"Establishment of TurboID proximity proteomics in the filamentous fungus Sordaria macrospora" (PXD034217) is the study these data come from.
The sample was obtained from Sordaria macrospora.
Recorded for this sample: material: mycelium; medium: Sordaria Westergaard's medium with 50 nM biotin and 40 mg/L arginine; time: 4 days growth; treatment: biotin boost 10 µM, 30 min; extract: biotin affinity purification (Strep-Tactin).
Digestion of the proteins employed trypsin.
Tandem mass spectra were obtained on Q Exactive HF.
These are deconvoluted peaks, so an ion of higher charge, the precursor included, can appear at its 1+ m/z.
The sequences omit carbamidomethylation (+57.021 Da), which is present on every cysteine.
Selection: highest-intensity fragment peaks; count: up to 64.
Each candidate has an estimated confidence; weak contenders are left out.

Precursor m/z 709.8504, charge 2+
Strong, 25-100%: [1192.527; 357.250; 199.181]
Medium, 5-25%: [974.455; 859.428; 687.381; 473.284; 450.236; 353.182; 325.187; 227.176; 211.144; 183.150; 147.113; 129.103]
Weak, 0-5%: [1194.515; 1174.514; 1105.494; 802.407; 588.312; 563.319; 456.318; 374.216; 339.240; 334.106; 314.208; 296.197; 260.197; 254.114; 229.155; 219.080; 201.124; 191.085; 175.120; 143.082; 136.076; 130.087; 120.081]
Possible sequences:
* IISMDGDVDVAQR, 0.99
Mods: none | Elemental formula: C58H99N17O22S | Calculated monoisotopic mass: 1417.6871 Da | Explained intensity: 38% | Bond coverage: 10 of 12 | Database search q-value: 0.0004 | Order not shown by the fragments: A11-Q12
Identified fragments: 175.12 is y1, 199.18 is a2, 227.18 is b2, 296.20 is b3-H2O, 314.21 is b3, 334.11 is int SMD, 374.22 is y3, 473.28 is y4, 588.31 is y5, 687.38 is y6, 802.41 is y7, 859.43 is y8, 974.46 is y9, 1105.49 is y10, 1174.51 is y11-H2O, 1192.53 is y11